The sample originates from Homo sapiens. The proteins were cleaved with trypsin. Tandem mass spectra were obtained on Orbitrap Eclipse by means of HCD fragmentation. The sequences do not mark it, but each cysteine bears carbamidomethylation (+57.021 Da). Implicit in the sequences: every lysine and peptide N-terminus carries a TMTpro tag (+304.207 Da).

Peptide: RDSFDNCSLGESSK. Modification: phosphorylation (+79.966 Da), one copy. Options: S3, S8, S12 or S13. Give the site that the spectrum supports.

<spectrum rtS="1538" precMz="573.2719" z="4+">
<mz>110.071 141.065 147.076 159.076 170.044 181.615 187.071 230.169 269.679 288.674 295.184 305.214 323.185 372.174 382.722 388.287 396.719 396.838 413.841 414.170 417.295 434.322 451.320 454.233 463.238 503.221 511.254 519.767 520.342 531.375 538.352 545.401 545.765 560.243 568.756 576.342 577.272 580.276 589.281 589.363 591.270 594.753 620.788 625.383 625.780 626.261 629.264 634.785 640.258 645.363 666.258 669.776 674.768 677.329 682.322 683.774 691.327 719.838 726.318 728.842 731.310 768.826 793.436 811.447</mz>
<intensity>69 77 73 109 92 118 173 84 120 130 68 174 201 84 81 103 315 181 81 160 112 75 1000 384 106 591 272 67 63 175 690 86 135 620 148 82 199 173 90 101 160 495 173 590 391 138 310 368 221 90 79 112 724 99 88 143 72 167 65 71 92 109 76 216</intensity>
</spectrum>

Site: S3. Peptide: RDS(ph)FDNCSLGESSK. Ion(s) b5^2 at 503.221, b6^2 at 560.243 and b7^2 at 640.258: match for S3, no match for S8. A fit to b5^2 at 503.221, b6^2 at 560.243 and y3 at 625.383 is obtained with S3 and not with S12. A modification at S3 accounts for b5^2 at 503.221, y2 at 538.352 and b6^2 at 560.243, whereas one at S13 does not.

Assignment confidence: almost certain
Fragment assignments: y1 at 451.320 | y2 at 538.352 | y2^2 at 269.679 | y3 at 625.383 | y5 at 811.447 | b2 at 576.342 | b2^2 at 288.674 | b3^2 at 372.174 | b5^2 at 503.221 | b6^2 at 560.243 | b7^2 at 640.258 | b8^2 at 683.774 | b10^2 at 768.826 | y2-18 at 520.342 | y5-18 at 793.436 | b3-98 at 645.363 | b3-17 at 726.318 | b3-98^2 at 323.185 | b4-98^2 at 396.719 | b5-98^2 at 454.233 | b6-98^2 at 511.254 | b7-98^2 at 591.270 | b8-98^2 at 634.785 | b8-18^2 at 674.768 | b9-98^2 at 691.327 | b9-18^2 at 731.310 | b10-98^2 at 719.838 | int GE-28 at 159.076 | int GE at 187.071 | whole tag at 305.214